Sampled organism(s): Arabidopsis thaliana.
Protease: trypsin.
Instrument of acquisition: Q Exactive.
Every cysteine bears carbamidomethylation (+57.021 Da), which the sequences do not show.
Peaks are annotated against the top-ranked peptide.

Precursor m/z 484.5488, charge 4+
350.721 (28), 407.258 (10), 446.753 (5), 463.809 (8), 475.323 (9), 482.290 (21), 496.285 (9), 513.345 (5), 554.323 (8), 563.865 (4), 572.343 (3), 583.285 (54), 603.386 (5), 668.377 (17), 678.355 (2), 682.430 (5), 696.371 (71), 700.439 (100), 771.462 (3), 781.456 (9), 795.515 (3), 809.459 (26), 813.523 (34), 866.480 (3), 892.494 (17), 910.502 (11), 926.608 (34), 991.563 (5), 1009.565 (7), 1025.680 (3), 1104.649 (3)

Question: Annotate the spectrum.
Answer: 475.323 (y4) | 603.386 (y5) | 700.439 (y6) | 350.721 (y6^2) | 813.523 (y7) | 407.258 (y7^2) | 926.608 (y8) | 463.809 (y8^2) | 1025.680 (y9) | 513.345 (y9^2) | 563.865 (y10^2) | 583.285 (b5) | 696.371 (b6) | 809.459 (b7) | 910.502 (b8) | 1009.565 (b9) | 682.430 (y6-H2O) | 795.515 (y7-H2O) | 678.355 (b6-H2O) | 892.494 (b8-H2O) | 446.753 (b8-H2O^2) | 991.563 (b9-H2O) | 496.285 (b9-H2O^2) | 1104.649 (b10-H2O) | 668.377 (a6) | 781.456 (a7) | 554.323 (int PELLT)

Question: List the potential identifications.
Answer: AERPELLTVILPQSLKK, confident, 99%

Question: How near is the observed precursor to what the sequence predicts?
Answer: The calculated m/z comes out at 484.5464, for an error of +5.0 ppm.

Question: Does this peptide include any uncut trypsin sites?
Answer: 1 missed: after K16.

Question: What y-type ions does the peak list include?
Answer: y4, y5, y6, y7, y8, y9 and y10.

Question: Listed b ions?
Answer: b5, b6, b7, b8 and b9.